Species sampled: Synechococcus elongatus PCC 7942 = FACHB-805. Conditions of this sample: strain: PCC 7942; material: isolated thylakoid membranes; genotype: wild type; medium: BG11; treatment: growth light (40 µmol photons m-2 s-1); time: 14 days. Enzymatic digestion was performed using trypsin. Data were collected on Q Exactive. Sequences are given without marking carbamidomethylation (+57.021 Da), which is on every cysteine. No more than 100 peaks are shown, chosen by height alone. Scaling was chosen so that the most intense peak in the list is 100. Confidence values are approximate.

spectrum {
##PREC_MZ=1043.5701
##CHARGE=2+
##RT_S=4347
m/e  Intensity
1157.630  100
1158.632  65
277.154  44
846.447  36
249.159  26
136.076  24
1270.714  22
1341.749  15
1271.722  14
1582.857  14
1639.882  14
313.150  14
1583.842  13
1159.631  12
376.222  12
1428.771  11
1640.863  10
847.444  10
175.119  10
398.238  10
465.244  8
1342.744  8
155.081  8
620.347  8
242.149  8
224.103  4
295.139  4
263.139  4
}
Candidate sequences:
1) LYVAGPGSALPTLPEFLGQR - 99%
Mods: none
Chemical formula: C97H152N24O27
Monoisotopic mass: 2085.1259 Da
Mass error: -0.1 ppm
Bonds covered: 11 of 19
From protein: Type IV pilus assembly protein PilM (Synpcc7942_2453, Q31KD6)
Residues: 299-318
Protein's organism: Synechococcus elongatus
Fragment matches: imm Y 136.08; internal GP 155.08; y1+ 175.12; a2+ 249.16; internal YV 263.14; b2+ 277.15; internal PGSA 313.15; b3+ 376.22; y5+ 620.35; y7+ 846.45; y7+ iso1 847.44; y10+ 1157.63; y10+ iso1 1158.63; y10+ iso2 1159.63; y11+ 1270.71; y11+ iso1 1271.72; y12+ 1341.75; y12+ iso1 1342.74; y13+ 1428.77; y15+ 1582.86; y16+ 1639.88